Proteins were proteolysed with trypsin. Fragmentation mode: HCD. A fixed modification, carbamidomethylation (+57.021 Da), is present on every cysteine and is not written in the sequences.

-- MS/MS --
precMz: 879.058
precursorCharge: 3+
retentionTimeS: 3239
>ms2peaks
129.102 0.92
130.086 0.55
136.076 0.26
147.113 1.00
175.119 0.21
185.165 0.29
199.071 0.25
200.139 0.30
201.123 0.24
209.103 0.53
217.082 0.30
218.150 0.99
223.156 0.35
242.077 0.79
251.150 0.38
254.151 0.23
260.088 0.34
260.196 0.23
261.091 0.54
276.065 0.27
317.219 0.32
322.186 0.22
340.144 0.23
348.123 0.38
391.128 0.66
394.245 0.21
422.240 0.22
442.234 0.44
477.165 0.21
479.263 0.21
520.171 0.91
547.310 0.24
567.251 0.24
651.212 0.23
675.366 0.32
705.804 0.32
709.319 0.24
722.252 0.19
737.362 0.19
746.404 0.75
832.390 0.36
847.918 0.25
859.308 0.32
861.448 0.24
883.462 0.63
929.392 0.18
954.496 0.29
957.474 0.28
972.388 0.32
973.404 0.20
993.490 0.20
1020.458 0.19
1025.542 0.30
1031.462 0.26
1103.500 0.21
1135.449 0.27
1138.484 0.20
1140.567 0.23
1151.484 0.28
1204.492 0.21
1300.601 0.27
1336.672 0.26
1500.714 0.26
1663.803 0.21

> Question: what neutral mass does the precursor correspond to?
The m/z less the proton mass (1.00728), all multiplied by 3, is 2634.152 Da.

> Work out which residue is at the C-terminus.
Lysine, i.e. K.

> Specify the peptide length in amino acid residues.
Residue count: 23.

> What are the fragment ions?
y1+ = 147.113, y2+ = 218.150, y3+ = 317.219, y5+ = 547.310, y6+ = 675.366, y7+ = 746.404, y8+ = 883.462, y8++ = 442.234, y9+ = 954.496, y10+ = 1025.542, y11+ = 1140.567, y12+ = 1300.601, y14+ = 1500.714, y15++ = 832.390, y17++ = 957.474, b2+ = 260.088, b3+ = 391.128, b4+ = 520.171, b5+ = 651.212, b6+ = 722.252, b7+ = 859.308, b8+ = 972.388, b9+ = 1135.449, y1-H2O+ = 129.102, y1-NH3+ = 130.086, y2-H2O+ = 200.139, y2-NH3+ = 201.123, b2-H2O+ = 242.077, int AH = 209.103, int HL-CO = 223.156, int HL = 251.150, int EM = 261.091, int CD = 276.065, int AHL = 322.186, int MAH = 340.144, imm Y = 136.076

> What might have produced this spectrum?
(+43.01)-SEMEMAHLYSLCDAAHAQTEVAK
Reliability: almost certain, 99%
Other candidates: none close

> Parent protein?
Mitochondrial import receptor subunit TOM70 (TOMM70, O94826), residues 577 to 599.

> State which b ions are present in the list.
b2, b3, b4, b5, b6, b7, b8 and b9.